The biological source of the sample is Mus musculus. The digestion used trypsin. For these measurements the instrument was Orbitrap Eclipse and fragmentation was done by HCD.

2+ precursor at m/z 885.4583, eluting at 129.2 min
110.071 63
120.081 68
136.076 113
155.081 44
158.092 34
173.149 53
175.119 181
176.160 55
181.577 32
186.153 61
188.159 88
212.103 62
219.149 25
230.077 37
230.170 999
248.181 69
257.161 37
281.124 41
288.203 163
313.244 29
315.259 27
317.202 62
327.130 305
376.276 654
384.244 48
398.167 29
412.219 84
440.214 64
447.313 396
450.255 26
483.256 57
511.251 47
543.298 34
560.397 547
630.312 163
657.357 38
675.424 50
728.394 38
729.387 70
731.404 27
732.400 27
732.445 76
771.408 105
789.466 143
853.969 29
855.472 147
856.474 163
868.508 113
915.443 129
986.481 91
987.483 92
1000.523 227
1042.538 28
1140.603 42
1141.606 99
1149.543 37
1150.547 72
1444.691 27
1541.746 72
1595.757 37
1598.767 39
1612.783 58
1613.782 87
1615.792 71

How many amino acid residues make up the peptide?
Its length is 14 residues.

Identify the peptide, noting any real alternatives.
1. [TMT6plex]-PGMDVADAYVTFVR (confident)

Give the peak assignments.
120.08: imm. F; 136.08: imm. Y; 158.09: y1-NH3; 175.12: y1; 230.17: intact tag; 257.16: y2-NH3; 384.24: b2; 630.31: b4; 729.39: b5; 855.47: y7; 915.44: b7; 986.48: b8; 987.48: b8 isotope; 1140.60: y10; 1149.54: b9

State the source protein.
Calcium-dependent secretion activator 1 (Cadps, Q80TJ1), residues 1227 to 1240.

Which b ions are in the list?
b2, b4, b5, b7, b8 and b9.

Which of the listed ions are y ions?
y1, y7 and y10.

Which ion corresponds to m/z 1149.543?
It is b9 at m/z 1149.543: the first 9 residues (PGMDVADAY), charge 1+.